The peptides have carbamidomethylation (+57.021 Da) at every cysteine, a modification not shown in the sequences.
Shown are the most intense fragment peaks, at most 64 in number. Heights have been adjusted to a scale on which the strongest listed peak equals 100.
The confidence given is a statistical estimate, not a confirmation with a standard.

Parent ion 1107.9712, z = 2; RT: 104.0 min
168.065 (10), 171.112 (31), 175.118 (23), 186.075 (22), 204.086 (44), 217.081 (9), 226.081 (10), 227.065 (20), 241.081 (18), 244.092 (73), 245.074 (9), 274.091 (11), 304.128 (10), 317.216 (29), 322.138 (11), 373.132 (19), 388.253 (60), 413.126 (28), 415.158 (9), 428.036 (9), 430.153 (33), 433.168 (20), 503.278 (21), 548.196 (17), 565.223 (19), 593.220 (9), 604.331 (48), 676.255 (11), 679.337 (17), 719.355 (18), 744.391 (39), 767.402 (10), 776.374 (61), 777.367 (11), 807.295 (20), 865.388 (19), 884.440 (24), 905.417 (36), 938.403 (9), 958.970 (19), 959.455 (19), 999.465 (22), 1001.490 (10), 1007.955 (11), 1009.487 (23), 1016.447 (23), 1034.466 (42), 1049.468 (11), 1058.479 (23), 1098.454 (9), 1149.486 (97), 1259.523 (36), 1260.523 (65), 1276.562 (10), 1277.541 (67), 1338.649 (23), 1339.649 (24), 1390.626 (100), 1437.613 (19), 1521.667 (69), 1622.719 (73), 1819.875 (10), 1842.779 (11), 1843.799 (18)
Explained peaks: y3 = 317.22 | y4 = 388.25 | y5 = 503.28 | y6 = 604.33 | y7 = 719.36 | y8 = 776.37 | y9 = 905.42 | y10 = 1034.47 | y11 = 1149.49 | y12 = 1277.54 | y13 = 1390.63 | y14 = 1521.67 | y15 = 1622.72 | y17 = 1842.78 | b2 = 244.09 | b3 = 373.13 | b4 = 430.15 | b5 = 593.22 | b8 = 938.40 | y10-H2O = 1016.45 | y12-H2O = 1259.52 | y12-NH3 = 1260.52 | b2-H2O = 226.08 | b2-NH3 = 227.07 | b4-NH3 = 413.13 | b6-H2O = 676.26 | b7-H2O = 807.30 | a5 = 565.22 | internal GL = 171.11 | internal DT = 217.08 | internal DQ(deam) = 245.07 | internal GYT-H2O = 304.13 | internal GYT = 322.14
Candidates:
1. DQEGYTMLQDQ(deam)EGDTDAGLK	high, 99%
Chemical formula: C90H139N23O40S; Mass error: +0.4 ppm; Matched intensity: 68%; Bonds covered: 16 of 19; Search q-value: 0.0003

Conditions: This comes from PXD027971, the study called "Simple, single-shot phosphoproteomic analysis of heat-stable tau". Organisms in this study: Macaca mulatta and Rattus norvegicus. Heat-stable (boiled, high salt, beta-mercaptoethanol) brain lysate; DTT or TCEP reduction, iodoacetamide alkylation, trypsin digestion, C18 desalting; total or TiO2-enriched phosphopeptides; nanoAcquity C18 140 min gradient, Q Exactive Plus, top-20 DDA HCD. Sample details: material: dorsolateral prefrontal cortex; time: 15.5 years of age; age group: young; extract: heat-stable fraction, TiO2 phosphopeptide enrichment. Protein digestion was performed with trypsin.